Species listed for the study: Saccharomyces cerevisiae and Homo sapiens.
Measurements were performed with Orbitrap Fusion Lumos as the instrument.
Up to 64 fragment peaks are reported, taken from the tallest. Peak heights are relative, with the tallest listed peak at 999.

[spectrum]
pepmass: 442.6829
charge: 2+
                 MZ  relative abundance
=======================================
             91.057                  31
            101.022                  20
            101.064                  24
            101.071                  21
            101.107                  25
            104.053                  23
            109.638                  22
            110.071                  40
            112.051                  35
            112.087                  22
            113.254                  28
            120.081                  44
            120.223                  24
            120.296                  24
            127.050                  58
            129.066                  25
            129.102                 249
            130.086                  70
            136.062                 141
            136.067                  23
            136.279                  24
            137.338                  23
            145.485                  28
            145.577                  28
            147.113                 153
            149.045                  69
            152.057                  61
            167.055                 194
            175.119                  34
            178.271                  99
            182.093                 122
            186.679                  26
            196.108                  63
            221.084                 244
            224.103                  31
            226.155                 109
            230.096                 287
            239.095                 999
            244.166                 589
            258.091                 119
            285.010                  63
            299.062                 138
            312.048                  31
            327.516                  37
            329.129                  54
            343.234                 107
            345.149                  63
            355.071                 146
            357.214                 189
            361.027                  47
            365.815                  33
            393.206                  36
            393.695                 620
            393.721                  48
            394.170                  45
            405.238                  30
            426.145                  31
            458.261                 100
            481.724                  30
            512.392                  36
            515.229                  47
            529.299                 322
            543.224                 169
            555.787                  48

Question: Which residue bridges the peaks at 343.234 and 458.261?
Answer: The gap amounts to 115.027; the matching residue is aspartate (D) at residue mass 115.027.

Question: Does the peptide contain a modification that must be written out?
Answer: Yes. Modification list: phosphorylation on S2.

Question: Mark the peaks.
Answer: prec-H3PO4^2+ 393.695 | y2 244.166 | y5 529.299 | y1-H2O 129.102 | b6-H3PO4 543.224 | y1 147.113 | b3-H3PO4 258.091 | y2-H2O 226.155 | y3 343.234 | y4 458.261 | y1-NH3 130.086 | b2-H3PO4 127.050 | b4-H3PO4 329.129 | imm K 101.107 | imm M 104.053

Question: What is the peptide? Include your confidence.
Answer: GS(ph)MADVPK
Confidence: confident, 99%
Not ruled out: -

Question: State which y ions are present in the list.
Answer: y1, y2, y3, y4 and y5.

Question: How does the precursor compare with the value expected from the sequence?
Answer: Calculated m/z: 442.6828; error: +0.2 ppm.

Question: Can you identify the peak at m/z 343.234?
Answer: The annotation at m/z 343.234 is y3, which stands for the last 3 residues (VPK), charge 1+.